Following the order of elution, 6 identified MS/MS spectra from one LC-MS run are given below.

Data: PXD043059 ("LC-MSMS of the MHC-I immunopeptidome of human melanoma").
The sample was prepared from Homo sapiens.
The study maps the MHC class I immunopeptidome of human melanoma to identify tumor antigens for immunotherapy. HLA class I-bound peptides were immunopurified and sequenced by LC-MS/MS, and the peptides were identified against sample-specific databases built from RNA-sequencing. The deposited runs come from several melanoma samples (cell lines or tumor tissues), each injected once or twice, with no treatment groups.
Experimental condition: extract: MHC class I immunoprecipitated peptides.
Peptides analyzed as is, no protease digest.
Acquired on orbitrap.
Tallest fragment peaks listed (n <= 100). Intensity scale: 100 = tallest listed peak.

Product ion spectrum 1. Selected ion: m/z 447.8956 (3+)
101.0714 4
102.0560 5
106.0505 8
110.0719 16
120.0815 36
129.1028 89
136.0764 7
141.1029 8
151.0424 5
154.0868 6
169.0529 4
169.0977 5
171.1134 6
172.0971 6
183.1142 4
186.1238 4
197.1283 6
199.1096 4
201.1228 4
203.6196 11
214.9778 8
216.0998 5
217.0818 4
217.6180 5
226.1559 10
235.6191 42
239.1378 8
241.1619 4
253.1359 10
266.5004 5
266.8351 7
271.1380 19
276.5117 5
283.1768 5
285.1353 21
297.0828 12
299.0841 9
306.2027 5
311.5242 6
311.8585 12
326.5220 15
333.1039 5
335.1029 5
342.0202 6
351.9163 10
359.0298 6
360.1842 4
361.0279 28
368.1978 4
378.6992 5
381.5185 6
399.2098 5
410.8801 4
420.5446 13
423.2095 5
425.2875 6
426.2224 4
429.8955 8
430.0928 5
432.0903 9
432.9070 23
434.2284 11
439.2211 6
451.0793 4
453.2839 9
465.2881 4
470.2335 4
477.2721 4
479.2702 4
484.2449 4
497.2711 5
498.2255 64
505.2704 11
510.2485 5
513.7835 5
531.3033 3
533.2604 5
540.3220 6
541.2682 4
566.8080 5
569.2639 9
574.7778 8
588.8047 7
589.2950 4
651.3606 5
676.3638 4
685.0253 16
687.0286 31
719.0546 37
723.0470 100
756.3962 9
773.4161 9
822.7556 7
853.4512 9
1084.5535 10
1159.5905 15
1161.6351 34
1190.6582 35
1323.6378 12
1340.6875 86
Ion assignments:
  498.23 b4
  285.14 b5^2+
  110.07 imm(H)
  434.23 y4
  569.26 b5
  773.42 y8
  756.40 y8-NH3
  106.05 y1
  378.70 y8-NH3^2+
  216.10 y2-H2O
  541.27 a5
  101.07 imm(Q)
  217.08 y2-NH3
  470.23 a4
  426.22 b8^2+
  676.36 y7
Match: GRM[Oxidation]HAPGKGLSQS (highly likely, 90%)
Monoisotopic mass: 1340.6619 Da | Matched intensity: 15% | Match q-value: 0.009

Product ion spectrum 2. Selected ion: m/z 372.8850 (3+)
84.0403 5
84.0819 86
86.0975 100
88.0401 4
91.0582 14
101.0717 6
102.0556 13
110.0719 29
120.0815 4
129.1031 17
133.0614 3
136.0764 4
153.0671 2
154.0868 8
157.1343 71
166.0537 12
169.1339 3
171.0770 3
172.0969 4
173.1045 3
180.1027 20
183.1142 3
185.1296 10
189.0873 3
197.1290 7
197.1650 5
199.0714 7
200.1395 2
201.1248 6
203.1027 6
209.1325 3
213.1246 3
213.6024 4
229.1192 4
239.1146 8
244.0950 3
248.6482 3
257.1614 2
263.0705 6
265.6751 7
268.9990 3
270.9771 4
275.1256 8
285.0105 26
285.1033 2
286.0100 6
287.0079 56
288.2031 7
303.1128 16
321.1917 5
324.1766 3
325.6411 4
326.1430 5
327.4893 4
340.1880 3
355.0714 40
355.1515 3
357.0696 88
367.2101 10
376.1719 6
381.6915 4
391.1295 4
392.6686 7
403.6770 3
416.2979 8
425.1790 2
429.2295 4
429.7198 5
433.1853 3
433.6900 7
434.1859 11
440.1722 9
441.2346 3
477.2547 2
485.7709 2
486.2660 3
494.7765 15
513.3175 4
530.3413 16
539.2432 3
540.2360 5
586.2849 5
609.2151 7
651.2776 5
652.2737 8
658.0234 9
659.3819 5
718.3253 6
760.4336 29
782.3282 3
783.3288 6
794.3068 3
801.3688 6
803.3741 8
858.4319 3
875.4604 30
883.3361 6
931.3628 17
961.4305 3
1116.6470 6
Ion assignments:
  86.10 imm(L/I)
  84.08 imm(K-NH3)
  875.46 y7
  760.43 y6
  530.34 y4
  494.78 y8^2+
  102.06 imm(E)
  367.21 precursor-NH3^3+
  416.30 y3
  288.20 y2
  265.68 y4^2+
  659.38 y5
  321.19 y5-H2O^2+
  429.72 y7-NH3^2+
  88.04 imm(D)
  429.23 y7-H2O^2+
  513.32 y4-NH3
  486.27 y8-NH3^2+
  340.19 b3-NH3
  858.43 y7-NH3
  441.23 b4-NH3
  257.16 y4-NH3^2+
  485.77 y8-H2O^2+
  200.14 y3-NH3^2+
Match: KLDTENKRL (almost certain, 99%)
Monoisotopic mass: 1115.6299 Da | Matched intensity: 34% | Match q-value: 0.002

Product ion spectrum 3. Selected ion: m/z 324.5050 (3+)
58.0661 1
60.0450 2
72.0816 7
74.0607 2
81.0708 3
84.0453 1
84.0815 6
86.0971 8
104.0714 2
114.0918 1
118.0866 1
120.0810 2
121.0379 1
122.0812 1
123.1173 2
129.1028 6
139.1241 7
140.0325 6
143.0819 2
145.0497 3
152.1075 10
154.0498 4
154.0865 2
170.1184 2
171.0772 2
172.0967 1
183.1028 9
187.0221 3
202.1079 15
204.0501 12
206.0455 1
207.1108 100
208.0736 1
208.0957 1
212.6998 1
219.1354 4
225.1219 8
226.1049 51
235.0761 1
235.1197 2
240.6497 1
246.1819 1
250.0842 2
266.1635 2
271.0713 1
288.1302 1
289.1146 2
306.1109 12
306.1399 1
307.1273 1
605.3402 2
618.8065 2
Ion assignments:
  86.10 imm(L/I)
  72.08 imm(V)
  84.08 imm(K-NH3)
  60.05 a1
  171.08 b2-CH4SO
  246.18 y2
  118.09 y1
  240.65 y4^2+
  235.08 b2
Match: SM[Oxidation]LGSPHKV (highly likely, 90%)
Monoisotopic mass: 970.4906 Da | Matched intensity: 9% | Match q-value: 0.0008

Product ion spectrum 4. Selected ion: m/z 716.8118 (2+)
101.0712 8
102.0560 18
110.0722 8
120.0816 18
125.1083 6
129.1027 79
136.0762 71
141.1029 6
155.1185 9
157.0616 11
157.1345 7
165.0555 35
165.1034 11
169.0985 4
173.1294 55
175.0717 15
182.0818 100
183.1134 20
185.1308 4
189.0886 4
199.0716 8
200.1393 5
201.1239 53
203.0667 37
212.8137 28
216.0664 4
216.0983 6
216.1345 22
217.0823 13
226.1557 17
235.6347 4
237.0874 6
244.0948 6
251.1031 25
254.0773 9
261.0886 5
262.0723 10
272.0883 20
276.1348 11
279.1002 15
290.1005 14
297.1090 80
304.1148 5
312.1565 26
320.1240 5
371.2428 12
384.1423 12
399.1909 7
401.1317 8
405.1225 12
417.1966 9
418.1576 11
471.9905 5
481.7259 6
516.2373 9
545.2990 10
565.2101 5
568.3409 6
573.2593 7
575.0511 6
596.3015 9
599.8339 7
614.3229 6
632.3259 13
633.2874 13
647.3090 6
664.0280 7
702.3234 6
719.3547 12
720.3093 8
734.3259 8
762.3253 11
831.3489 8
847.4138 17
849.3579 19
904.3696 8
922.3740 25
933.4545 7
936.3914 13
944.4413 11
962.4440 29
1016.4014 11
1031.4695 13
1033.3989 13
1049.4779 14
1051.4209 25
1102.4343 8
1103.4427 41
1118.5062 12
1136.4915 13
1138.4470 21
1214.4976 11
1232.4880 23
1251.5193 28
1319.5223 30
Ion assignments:
  182.08 y1
  297.11 y2
  136.08 imm(Y)
  173.13 a2
  201.12 b2
  1103.44 y10
  203.07 internal-DS
  1319.52 y12
  962.44 b9
  1251.52 b12
  312.16 b3-H2O
  1232.49 y11
  216.13 internal-SK
  272.09 internal-DSS-H2O
  183.11 b2-H2O
  102.06 imm(E)
  847.41 b8
  279.10 y2-H2O
  175.07 internal-SS
  290.10 internal-DSS
  1049.48 b10
  1136.49 b11
  1031.47 b10-H2O
  632.33 b6
  217.08 internal-SE
  405.12 internal-DSSD
  719.35 b7
  1118.51 b11-H2O
  384.14 y3
  1214.50 y11-H2O
  1016.40 y9
  944.44 b9-H2O
  418.16 internal-SSQD
  157.06 internal-SS-H2O
  545.30 b5
  417.20 b4
  516.24 b10-H2O^2+
  101.07 imm(Q)
  199.07 internal-SE-H2O
  399.19 b4-H2O
  702.32 b7-NH3
  614.32 b6-H2O
  481.73 b9^2+
  216.10 internal-SQ
  244.09 internal-QD
  304.11 internal-SES
  189.09 internal-SE-CO
Match: LSESKSSQDSSDY (almost certain, 99%)
Monoisotopic mass: 1431.6001 Da | Matched intensity: 63% | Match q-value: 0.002

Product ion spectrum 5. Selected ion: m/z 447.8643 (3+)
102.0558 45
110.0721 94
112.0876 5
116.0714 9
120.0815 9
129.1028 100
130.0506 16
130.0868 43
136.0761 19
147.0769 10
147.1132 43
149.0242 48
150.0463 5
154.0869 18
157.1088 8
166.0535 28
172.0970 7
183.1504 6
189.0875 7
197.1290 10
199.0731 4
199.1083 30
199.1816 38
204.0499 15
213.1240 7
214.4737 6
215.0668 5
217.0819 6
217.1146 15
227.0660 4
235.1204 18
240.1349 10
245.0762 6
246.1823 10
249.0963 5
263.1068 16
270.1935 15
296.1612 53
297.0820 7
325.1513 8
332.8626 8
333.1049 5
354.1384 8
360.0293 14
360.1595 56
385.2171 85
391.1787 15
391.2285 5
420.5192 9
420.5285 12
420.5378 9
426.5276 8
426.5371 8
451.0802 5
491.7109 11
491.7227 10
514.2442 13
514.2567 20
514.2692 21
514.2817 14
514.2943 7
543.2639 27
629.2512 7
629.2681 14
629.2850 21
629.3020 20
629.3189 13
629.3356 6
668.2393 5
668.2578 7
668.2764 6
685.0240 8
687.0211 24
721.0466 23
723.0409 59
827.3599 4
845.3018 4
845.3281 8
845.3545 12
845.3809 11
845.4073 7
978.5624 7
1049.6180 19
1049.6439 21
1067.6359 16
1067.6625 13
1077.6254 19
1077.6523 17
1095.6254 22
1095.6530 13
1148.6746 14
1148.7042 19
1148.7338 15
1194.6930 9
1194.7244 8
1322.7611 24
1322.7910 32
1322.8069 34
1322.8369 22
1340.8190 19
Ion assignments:
  110.07 imm(H)
  385.22 b3
  360.16 y3
  296.16 y3-CH4SO
  102.06 imm(E)
  199.11 y2-CH4SO
  166.05 y1
  629.29 b5
  514.26 b4
  263.11 y2
  270.19 b2
  845.35 b7
  491.71 b8^2+
  354.14 internal-SEH
  426.53 precursor-CH4SO^3+
  112.09 imm(R-NH3)
  827.36 b7-H2O
Match: RLDEDSEHPPM[Oxidation] (almost certain, 99%)
Monoisotopic mass: 1340.5667 Da | Matched intensity: 29% | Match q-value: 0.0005

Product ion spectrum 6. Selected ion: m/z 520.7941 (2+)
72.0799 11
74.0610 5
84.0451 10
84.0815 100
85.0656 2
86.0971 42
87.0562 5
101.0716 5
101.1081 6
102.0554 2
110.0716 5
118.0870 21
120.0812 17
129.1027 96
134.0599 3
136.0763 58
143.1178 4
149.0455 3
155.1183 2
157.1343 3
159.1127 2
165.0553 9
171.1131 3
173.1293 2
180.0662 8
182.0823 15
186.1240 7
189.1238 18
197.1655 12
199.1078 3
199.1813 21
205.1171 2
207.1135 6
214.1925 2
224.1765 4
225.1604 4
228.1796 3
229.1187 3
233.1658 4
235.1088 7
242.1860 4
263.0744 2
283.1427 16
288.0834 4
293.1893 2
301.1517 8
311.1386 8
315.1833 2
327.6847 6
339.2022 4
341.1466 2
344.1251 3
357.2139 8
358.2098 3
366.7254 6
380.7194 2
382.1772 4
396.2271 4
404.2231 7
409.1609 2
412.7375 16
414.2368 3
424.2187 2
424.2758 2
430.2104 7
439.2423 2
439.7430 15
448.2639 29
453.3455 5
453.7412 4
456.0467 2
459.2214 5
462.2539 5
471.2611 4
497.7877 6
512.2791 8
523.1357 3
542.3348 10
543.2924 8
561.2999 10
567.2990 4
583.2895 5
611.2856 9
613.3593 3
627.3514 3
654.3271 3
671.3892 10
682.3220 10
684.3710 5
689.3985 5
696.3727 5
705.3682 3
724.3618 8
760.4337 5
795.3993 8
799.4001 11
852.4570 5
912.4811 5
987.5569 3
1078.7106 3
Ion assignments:
  84.08 imm(K-NH3)
  136.08 imm(Y)
  86.10 imm(L/I)
  118.09 y1
  189.12 y2
  120.08 imm(F)
  72.08 imm(V)
  799.40 y7
  671.39 b6-H2O
  542.33 b5
  357.21 b3
  512.28 precursor-NH3^2+
  301.15 internal-DGK
  101.11 a1
  684.37 y6
  689.40 b6
  462.25 b8^2+
  912.48 y8
  852.46 b7
  382.18 internal-FYA
  396.23 b4-H2O
  224.18 b2-H2O
  339.20 b3-H2O
  242.19 b2
  453.74 b8-NH3^2+
  225.16 b2-NH3
  414.24 b4
  627.35 y5
  199.11 b4-NH3^2+
  171.11 y2-H2O
  214.19 a2
Match: KLDGKFYAV (almost certain, 99%)
Monoisotopic mass: 1039.5702 Da | Matched intensity: 44% | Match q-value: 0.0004